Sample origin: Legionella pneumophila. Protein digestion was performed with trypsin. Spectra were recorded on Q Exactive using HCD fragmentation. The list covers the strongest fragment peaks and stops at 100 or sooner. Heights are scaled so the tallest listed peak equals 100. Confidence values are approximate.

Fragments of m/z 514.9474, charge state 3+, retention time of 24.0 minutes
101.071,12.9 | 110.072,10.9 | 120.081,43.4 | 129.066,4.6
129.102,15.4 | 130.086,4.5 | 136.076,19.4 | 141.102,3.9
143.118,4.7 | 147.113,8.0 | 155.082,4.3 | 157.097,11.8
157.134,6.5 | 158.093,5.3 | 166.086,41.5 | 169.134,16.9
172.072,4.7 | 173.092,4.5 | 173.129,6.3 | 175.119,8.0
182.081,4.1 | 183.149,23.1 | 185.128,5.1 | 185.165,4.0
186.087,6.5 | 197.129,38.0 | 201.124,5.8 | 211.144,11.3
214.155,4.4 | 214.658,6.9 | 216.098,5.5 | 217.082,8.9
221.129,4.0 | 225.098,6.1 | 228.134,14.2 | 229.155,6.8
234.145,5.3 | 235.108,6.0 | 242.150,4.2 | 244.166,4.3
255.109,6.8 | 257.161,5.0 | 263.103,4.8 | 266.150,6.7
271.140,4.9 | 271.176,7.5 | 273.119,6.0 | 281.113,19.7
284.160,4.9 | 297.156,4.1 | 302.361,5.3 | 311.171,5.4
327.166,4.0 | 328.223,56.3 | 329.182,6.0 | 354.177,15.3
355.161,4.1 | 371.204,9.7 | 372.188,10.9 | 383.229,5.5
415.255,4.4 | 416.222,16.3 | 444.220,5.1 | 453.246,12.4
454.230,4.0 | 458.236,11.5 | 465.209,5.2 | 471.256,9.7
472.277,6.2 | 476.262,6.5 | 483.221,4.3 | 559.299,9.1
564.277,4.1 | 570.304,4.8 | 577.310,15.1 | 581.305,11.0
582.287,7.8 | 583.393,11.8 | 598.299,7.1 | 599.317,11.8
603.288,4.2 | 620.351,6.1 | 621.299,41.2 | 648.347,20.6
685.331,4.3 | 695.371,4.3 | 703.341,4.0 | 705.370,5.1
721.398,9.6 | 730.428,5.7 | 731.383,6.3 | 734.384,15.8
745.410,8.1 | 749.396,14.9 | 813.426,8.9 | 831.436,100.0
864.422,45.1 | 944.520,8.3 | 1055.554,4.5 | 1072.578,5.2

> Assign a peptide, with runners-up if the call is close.
VGNTVQIPIYSHSK (high, 99%)

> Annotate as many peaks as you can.
147.113 -> y1 | 234.145 -> y2 | 371.204 -> y3 | 458.236 -> y4 | 621.299 -> y5 | 734.384 -> y6 | 831.436 -> y7 | 416.222 -> y7²⁺ | 944.520 -> y8 | 1072.578 -> y9 | 157.097 -> b2 | 271.140 -> b3 | 372.188 -> b4 | 471.256 -> b5 | 599.317 -> b6 | 130.086 -> y1-NH3 | 603.288 -> y5-H2O | 813.426 -> y7-H2O | 1055.554 -> y9-NH3 | 354.177 -> b4-H2O | 355.161 -> b4-NH3 | 453.246 -> b5-H2O | 454.230 -> b5-NH3 | 581.305 -> b6-H2O | 582.287 -> b6-NH3 | 695.371 -> b7-NH3 | 129.102 -> a2 | 255.109 -> internal GNT-H2O | 273.119 -> internal GNT | 311.171 -> internal TVQ-H2O | 329.182 -> internal TVQ | 598.299 -> internal PIYSH | 685.331 -> internal PIYSHS | 101.071 -> imm. Q | 110.072 -> imm. H | 136.076 -> imm. Y

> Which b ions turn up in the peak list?
b2, b3, b4, b5 and b6.

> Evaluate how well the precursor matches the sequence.
The calculated m/z equals 514.9473; accordingly, the error equals +0.1 ppm.